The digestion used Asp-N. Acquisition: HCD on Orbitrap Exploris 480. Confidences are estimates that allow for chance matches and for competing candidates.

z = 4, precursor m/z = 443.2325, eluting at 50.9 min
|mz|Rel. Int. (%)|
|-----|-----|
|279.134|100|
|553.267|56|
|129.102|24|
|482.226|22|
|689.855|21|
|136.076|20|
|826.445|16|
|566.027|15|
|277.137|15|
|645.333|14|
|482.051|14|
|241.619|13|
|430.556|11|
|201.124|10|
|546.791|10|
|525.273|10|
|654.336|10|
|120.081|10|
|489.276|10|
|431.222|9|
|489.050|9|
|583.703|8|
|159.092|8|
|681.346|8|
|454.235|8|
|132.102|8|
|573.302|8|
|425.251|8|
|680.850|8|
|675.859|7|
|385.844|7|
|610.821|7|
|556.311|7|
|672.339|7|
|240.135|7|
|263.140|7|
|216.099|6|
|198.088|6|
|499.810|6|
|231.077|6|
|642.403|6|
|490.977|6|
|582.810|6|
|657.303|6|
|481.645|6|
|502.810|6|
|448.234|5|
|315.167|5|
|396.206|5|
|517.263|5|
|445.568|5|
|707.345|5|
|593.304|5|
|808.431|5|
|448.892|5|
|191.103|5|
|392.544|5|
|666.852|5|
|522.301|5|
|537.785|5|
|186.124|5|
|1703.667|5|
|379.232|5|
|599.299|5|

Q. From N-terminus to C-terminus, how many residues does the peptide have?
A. The peptide is 17 residues long.

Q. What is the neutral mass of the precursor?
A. Neutral mass = 4 × (m/z − 1.00728) = 1768.901 Da.

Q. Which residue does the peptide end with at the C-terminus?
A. Residue: tyrosine (Y).

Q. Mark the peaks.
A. 279.134 y2 +PY, 482.226 b4, 241.619 b4++, 553.267 b5 +A, 277.137 b5++, 707.345 b7 +PG, 546.791 b11++, 610.821 b12++ +Q, 654.336 b13++ +S, 689.855 b14++ +A, 537.785 b11-H2O++, 645.333 b13-H2O++, 680.850 b14-H2O++, 681.346 b14-NH3++, 454.235 a4, 525.273 a5, 186.124 internal GK, 198.088 internal SQ-H2O, 201.124 internal IS, 216.099 internal SQ, 136.076 Y immonium

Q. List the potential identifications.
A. GRMHAPGKGISQSALPY
Assignment confidence: high
Other possibilities: GRMHAPGKGLSQSALPY (very low)
Mass alone cannot separate the I and L versions.

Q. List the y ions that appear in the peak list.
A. y2.

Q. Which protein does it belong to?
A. Small ribosomal subunit protein uS15 (LOC113500060, A0A7E5W784), residues 2 to 18.

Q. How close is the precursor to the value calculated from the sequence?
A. Against the calculated m/z of 443.2333, the error is -1.9 ppm.

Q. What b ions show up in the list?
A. b4, b5, b7, b11, b12, b13 and b14.